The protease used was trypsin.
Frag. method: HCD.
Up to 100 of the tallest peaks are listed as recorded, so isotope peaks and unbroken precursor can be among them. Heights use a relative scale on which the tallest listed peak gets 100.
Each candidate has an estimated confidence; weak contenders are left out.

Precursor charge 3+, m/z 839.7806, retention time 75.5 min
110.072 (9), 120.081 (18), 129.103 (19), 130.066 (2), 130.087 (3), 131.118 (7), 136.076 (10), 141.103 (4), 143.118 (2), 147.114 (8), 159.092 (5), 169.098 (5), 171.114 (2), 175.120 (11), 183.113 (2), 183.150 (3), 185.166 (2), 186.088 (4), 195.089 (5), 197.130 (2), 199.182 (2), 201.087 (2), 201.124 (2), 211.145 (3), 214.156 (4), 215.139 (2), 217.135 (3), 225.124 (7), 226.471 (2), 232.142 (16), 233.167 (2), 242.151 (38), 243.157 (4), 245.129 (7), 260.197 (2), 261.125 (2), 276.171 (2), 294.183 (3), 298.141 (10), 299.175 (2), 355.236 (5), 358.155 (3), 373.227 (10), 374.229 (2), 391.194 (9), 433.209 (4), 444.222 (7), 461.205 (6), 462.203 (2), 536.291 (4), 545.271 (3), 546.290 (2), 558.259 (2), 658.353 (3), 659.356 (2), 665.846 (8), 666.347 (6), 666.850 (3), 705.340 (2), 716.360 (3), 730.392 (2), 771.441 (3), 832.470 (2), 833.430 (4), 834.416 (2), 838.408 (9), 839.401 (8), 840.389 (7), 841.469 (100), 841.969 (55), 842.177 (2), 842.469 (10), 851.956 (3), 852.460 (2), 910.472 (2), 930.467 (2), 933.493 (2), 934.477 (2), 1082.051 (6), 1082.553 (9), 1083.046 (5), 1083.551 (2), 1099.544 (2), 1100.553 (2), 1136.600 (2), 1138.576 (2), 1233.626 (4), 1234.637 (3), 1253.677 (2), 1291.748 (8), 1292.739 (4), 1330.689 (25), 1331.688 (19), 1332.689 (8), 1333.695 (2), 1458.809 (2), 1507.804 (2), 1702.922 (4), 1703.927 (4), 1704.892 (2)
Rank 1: IQLPAEYPFKPPSFMLLTPN[Deamidated]GR [99%]
Modifications: deamidation on N20
Molecular formula: C119H181N27O31S
Theoretical neutral mass: 2516.3138 Da
Backbone bonds with an ion: 12 of 21
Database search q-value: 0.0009
Stretches of unproven order: I1-Q2, P4-E6, P8-K10, P12-M15, P19-N20
Peak labels: 242.151 [b2], 1330.689 [y12], 1331.688 [y12 13C], 120.081 [imm. F], 232.142 [y2], 175.120 [y1], 136.076 [imm. Y], 298.141 [internal PAE], 373.227 [internal PFK], 1082.553 [y19^2+ 13C], 1332.689 [y12 13C2], 665.846 [y12^2+], 225.124 [b2-NH3], 444.222 [y4], 666.347 [y12^2+ 13C], 461.205 [internal PAEY], 1082.051 [y19^2+], 355.236 [b3], 1083.046 [y19^2+ 13C2], 1703.927 [y15 13C], 214.156 [a2], 243.157 [b2 13C], 1233.626 [y11], 1702.922 [y15], 536.291 [internal YPFK], 658.353 [y6], 771.441 [y7], 545.271 [y5], 1234.637 [y11 13C], 851.956 [y15^2+], 666.850 [y12^2+ 13C2], 852.460 [y15^2+ 13C], 1333.695 [y12 13C3], 1083.551 [y19^2+ 13C3], 374.229 [internal PFK 13C], 558.259 [internal PAEYP], 933.493 [y16^2+], 659.356 [y6 13C]